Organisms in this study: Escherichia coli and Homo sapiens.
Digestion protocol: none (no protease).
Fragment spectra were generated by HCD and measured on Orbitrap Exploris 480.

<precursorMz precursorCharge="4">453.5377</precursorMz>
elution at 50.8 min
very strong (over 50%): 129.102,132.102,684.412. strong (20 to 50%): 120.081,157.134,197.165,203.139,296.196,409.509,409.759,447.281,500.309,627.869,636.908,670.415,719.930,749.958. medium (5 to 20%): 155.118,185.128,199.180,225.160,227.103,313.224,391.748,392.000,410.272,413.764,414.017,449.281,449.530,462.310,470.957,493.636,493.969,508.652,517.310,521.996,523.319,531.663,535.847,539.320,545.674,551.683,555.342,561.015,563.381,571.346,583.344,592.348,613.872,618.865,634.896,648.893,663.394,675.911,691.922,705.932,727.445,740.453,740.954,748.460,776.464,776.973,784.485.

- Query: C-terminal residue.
  Leucine or isoleucine, symbol L/I.

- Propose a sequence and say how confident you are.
  KLAPEFAKRNVKLIAL, firm, 99%

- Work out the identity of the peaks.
  132.10 -> y1 | 203.14 -> y2 | 563.38 -> y10^2 | 636.91 -> y11^2 | 749.96 -> y13^2 | 500.31 -> y13^3 | 313.22 -> b3 | 410.27 -> b4 | 539.32 -> b5 | 627.87 -> b11^2 | 691.92 -> b12^2 | 748.46 -> b13^2 | 185.13 -> y2-H2O | 740.95 -> y13-H2O^2 | 776.46 -> y14-H2O^2 | 776.97 -> y14-NH3^2 | 225.16 -> b2-NH3 | 296.20 -> b3-NH3 | 618.87 -> b11-H2O^2 | 449.28 -> p-NH3^4 | 120.08 -> imm. F | 449.53 -> p-NH3^4 isotope

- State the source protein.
  Peroxiredoxin-6 (PRDX6, P30041, Homo sapiens), residues 56 to 71.